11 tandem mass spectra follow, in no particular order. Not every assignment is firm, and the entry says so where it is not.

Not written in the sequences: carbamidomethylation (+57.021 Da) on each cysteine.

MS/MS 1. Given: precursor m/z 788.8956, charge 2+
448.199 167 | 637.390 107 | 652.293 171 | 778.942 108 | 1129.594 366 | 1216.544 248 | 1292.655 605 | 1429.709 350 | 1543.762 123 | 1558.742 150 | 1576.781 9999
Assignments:
* 448.199 = b3
* 637.390 = y4
* 652.293 = b5
* 1129.594 = y9
* 1216.544 = b10
* 1292.655 = y10
* 1429.709 = y11
* 1576.781 = precursor
ID: FHYGFNSSYLK[+86.0368]K - 0.90
Mods: hydroxyisobutyrylation on K11
Elemental formula: C76H105N17O20
From protein: Epoxide hydrolase 1 (Ephx1, Q9D379)
Neutral mass: 1575.777 Da

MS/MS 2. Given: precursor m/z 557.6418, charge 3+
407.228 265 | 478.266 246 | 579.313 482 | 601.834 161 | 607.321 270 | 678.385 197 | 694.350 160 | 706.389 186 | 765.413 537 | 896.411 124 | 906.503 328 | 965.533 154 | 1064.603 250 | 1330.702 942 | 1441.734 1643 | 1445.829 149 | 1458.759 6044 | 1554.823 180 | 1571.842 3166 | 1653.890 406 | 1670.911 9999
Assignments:
* 407.228 = y3
* 478.266 = y4
* 579.313 = y5
* 607.321 = b5
* 678.385 = y6
* 706.389 = b6
* 765.413 = y7
* 906.503 = b7
* 965.533 = y8
* 1064.603 = y9
* 1330.702 = y11
* 1441.734 = y12-NH3
* 1458.759 = y12
* 1554.823 = y13-NH3
* 1571.842 = y13
* 1670.911 = precursor
ID: VLQEHVK[+72.0211]SVTAPYK - 0.75; alternatively other - 0.25
Neutral mass: 1669.904 Da

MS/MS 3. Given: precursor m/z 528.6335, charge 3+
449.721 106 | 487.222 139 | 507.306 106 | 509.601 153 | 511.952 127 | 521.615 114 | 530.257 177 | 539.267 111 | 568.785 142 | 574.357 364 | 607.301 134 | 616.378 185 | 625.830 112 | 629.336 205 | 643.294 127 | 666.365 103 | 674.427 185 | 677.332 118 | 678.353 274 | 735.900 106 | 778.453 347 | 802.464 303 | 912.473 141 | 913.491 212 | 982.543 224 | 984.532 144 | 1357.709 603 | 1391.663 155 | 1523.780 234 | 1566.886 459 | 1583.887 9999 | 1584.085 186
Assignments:
* 568.785 = b10-H2O++
* 574.357 = y6
* 625.830 = b11-NH3++
* 735.900 = y13++
* 802.464 = y8
* 1357.709 = y12
* 1583.887 = precursor
ID: LLM[+15.9949]HGK[+86.0368]EVGSIIGK - 0.35; alternatively other - 0.65
Neutral mass: 1582.879 Da

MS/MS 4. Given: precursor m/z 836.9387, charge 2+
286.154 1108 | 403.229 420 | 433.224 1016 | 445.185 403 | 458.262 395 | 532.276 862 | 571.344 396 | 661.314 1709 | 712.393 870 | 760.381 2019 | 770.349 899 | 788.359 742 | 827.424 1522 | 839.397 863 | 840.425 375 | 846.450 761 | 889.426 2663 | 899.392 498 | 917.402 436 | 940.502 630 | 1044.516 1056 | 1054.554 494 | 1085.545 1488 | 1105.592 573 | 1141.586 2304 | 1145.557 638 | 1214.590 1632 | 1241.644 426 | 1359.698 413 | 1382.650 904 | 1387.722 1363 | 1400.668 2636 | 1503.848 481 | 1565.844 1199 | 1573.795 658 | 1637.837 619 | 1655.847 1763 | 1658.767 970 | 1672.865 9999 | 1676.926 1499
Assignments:
* 840.425 = y7
* 1044.516 = y9
* 1145.557 = y10
* 1359.698 = y11
* 1672.865 = precursor
ID: EALK[+86.0368]TGFFEFQAAK - 0.40; alternatively other - 0.60
Neutral mass: 1671.863 Da

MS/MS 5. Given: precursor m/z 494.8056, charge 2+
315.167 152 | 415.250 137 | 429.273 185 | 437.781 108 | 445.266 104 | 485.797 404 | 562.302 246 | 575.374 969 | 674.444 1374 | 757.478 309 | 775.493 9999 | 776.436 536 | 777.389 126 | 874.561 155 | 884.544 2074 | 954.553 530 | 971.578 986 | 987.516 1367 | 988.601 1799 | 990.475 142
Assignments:
* 315.167 = b3
* 429.273 = y7-NH3++
* 437.781 = y7++
* 485.797 = precursor-H2O++
* 575.374 = y4
* 674.444 = y5
* 757.478 = y6-H2O
* 775.493 = y6
* 874.561 = y7
* 988.601 = precursor
ID: NVTVK[+86.0368]TIK - 0.70; alternatively NVTVKTIK[+86.0368] - 0.15; alternatively other - 0.15
From protein: Nucleosome assembly protein 1-like 4 (Nap1l4, Q78ZA7)
Neutral mass: 987.597 Da

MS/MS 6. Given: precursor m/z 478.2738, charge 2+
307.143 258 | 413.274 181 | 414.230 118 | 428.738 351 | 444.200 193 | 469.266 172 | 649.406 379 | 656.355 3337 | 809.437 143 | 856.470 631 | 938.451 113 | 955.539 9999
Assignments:
* 307.143 = y2
* 413.274 = b3
* 428.738 = y6++
* 444.200 = y3
* 469.266 = precursor-H2O++
* 649.406 = b5
* 656.355 = y5
* 809.437 = b6
* 856.470 = y6
* 955.539 = precursor
ID: VK[+72.0211]LVHCK - 0.90
Mods: lactylation on K2
Elemental formula: C42H74N12O11S
From protein: Propionyl-CoA carboxylase alpha chain, mitochondrial (Pcca, Q91ZA3)
Neutral mass: 954.533 Da

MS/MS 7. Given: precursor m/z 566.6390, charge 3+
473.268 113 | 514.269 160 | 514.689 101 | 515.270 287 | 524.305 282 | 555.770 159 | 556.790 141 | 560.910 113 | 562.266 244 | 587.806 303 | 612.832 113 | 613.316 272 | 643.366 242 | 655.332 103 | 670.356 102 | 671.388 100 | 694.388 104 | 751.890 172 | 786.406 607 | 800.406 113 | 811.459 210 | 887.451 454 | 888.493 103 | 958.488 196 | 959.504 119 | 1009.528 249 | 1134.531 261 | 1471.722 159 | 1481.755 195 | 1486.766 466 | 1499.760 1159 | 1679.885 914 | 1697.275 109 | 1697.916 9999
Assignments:
* 473.268 = b4
* 514.269 = b10++
* 524.305 = y3
* 556.790 = y9++
* 587.806 = b11++
* 613.316 = y10++
* 643.366 = b6
* 671.388 = y4
* 786.406 = y5
* 811.459 = b8
* 887.451 = y6
* 958.488 = y7
* 1009.528 = b10-H2O
* 1481.755 = y12-H2O
* 1499.760 = y12
ID: VVHHLGPATDFYK[+86.0368]K - 0.85; alternatively other - 0.15
Mods: hydroxyisobutyrylation on K13
Elemental formula: C80H120N20O21
From protein: SEC24 homolog B, COPII coat complex component (Sec24b, Q80ZX0)
Neutral mass: 1696.895 Da

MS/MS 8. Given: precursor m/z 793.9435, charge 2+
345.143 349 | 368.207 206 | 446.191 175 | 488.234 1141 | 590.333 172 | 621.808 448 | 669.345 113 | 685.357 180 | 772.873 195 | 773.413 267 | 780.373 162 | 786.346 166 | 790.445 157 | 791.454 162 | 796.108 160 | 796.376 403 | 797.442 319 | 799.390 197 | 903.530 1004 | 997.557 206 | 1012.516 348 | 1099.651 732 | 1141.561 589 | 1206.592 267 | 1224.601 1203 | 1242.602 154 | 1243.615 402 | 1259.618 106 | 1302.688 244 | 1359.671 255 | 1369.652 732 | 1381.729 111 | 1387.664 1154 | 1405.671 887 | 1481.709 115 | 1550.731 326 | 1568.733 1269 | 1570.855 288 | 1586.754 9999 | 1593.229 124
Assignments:
* 488.234 = y4
* 590.333 = b5
* 773.413 = b6-NH3
* 790.445 = b6
* 797.442 = y7
* 903.530 = b7
* 997.557 = y8
* 1099.651 = b9
ID: KYNALK[+72.0211]IPVPEDK - 0.40; alternatively other - 0.60
Neutral mass: 1585.872 Da

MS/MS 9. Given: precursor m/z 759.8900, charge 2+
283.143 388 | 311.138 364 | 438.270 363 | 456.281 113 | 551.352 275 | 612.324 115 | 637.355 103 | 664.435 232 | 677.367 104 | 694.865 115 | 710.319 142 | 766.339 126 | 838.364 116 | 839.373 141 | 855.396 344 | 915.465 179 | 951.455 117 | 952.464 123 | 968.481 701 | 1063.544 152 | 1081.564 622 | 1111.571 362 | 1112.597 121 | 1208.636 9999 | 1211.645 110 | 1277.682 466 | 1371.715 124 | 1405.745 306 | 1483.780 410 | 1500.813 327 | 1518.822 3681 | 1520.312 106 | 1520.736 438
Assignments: no ion series assigned
ID: no reliable match
Neutral mass: 1517.765 Da

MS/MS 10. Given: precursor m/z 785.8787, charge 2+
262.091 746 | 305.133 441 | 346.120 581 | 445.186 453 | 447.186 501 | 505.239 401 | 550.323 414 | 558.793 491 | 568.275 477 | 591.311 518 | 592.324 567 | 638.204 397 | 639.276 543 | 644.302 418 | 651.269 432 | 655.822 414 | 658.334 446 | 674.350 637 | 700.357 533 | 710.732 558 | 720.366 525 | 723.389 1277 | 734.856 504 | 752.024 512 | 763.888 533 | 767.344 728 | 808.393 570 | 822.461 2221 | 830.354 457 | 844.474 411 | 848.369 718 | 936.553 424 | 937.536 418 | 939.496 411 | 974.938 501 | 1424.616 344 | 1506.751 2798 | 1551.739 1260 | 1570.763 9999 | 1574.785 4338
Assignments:
* 262.091 = b3
* 591.311 = y10++
* 723.389 = y6
* 822.461 = y7
* 830.354 = b9-H2O
* 848.369 = b9
* 1570.763 = precursor
ID: GM[+15.9949]GGAMDLVSSSK[+86.0368]TK - 0.15; alternatively GMGGAM[+15.9949]DLVSSSK[+86.0368]TK - 0.10; alternatively other - 0.75
Neutral mass: 1569.743 Da

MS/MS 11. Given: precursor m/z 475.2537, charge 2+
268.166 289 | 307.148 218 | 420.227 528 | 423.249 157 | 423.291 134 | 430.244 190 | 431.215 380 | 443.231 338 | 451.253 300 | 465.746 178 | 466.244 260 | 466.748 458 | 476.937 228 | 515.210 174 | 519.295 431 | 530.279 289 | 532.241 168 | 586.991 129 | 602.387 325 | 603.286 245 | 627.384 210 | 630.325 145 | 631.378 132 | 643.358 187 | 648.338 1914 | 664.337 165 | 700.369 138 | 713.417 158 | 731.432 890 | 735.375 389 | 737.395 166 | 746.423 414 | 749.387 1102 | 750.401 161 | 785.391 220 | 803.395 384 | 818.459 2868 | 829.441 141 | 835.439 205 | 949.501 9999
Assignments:
* 307.148 = y2
* 420.227 = y3
* 431.215 = b3
* 466.244 = precursor-H2O++
* 466.748 = precursor-NH3++
* 519.295 = y4
* 530.279 = b4
* 630.325 = y5-H2O
* 643.358 = b5
* 648.338 = y5
* 749.387 = y6
* 785.391 = b6-H2O
* 803.395 = b6
* 949.501 = precursor
ID: K[+72.0211]TEVLCK - 0.75; alternatively other - 0.25
Neutral mass: 948.493 Da

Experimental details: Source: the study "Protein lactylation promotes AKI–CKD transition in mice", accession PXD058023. This one is from Mus musculus. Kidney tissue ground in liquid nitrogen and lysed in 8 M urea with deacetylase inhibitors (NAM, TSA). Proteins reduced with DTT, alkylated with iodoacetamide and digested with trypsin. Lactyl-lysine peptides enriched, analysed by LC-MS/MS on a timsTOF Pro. The protease here was trypsin. Acquired on timsTOF Pro. Fragment m/z values are singly charged equivalents where a charge could be assigned, and as recorded otherwise.